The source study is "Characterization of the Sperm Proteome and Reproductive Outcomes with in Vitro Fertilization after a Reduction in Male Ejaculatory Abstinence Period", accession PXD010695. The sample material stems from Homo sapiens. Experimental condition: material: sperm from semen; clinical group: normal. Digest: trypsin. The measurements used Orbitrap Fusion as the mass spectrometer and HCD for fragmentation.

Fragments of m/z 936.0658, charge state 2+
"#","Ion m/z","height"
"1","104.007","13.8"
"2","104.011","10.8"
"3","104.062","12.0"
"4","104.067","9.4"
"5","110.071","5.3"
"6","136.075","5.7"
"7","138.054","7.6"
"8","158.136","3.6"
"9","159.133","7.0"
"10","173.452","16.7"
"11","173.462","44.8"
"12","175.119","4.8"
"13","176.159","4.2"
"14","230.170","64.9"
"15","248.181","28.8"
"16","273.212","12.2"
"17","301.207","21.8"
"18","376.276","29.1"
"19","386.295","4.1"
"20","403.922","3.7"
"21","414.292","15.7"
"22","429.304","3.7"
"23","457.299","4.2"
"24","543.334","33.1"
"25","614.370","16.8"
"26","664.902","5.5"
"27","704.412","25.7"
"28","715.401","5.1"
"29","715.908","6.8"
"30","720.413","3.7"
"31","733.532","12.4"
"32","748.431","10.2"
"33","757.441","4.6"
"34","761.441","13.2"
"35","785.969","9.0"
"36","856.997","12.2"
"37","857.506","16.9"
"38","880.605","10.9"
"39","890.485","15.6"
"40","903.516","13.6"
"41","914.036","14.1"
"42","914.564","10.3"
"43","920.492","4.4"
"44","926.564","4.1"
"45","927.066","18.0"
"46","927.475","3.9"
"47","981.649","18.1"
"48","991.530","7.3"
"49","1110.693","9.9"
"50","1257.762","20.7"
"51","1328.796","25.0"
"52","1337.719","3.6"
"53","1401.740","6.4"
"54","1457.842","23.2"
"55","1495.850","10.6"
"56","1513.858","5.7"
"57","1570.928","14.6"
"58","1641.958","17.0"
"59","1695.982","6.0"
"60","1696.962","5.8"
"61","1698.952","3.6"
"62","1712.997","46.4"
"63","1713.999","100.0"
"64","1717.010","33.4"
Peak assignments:
m/z 376.276: y1
m/z 733.532: y2
m/z 880.605: y3
m/z 981.649: y4
m/z 1110.693: y5
m/z 1257.762: y6
m/z 1328.796: y7
m/z 664.902: y7^2+
m/z 1457.842: y8
m/z 1570.928: y9
m/z 785.969: y9^2+
m/z 301.207: b1
m/z 414.292: b2
m/z 543.334: b3
m/z 614.370: b4
m/z 761.441: b5
m/z 890.485: b6
m/z 991.530: b7
m/z 1495.850: b9
m/z 748.431: b9^2+
m/z 720.413: y8-H2O^2+
m/z 273.212: a1
m/z 386.295: a2
m/z 927.066: prec-H2O^2+
m/z 230.170: cleaved tag
Putative peptide: [TMT6plex]-ALEAFETFK[TMT6plex]K[TMT6plex] (0.99)
PTMs: a TMT 6/10/11-plex tag on the N-terminus, a TMT 6/10/11-plex tag on K9 and a TMT 6/10/11-plex tag on K10 | Monoisotopic mass: 1870.1173 Da | Intensity explained: 44% | Protein's organism: Homo sapiens | Neutral mass: 1870.117 Da | Order taken from the database: none